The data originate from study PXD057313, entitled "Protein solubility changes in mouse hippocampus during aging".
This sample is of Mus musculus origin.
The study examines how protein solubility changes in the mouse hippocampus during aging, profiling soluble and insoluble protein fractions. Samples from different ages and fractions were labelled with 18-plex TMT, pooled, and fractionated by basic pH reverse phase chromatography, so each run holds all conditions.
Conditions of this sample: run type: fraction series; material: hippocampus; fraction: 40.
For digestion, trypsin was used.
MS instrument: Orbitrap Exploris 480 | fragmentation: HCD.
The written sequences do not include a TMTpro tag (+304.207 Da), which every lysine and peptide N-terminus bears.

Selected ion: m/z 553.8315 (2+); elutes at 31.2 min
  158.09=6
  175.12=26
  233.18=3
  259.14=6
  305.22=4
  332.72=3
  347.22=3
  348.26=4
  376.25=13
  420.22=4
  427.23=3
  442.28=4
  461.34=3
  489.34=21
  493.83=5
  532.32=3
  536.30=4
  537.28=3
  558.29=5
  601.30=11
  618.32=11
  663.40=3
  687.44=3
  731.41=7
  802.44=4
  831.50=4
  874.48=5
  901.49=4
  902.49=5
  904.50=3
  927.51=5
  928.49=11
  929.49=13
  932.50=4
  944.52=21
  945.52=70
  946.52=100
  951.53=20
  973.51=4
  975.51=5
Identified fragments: y1 +R at 175.12 | y4 +SGT at 420.22 | y6 +PT at 618.32 | y7 +L at 731.41 | b1 +A at 376.25 | b2 +L at 489.34 | b4 +PT at 687.44 | b6 +SG at 831.50 | y1-NH3 at 158.09 | y2-NH3 at 259.14 | y6-NH3 at 601.30 | a1 at 348.26 | a2 at 461.34 | tag ion at 305.22
Peptide call: ALPTSGTR
Conf.: near certain, 98%
Other contenders: none found
PTMs: only the fixed ones | Chemical formula: C41[13C]7H84N12[15N]2O15 | Calculated monoisotopic mass: 1105.6416 Da | Intensity explained: 28% | Cleavages seen: 5 of 7 | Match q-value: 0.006 | Protein match: FERM, ARHGEF and pleckstrin domain-containing protein 2 (Farp2, Q91VS8)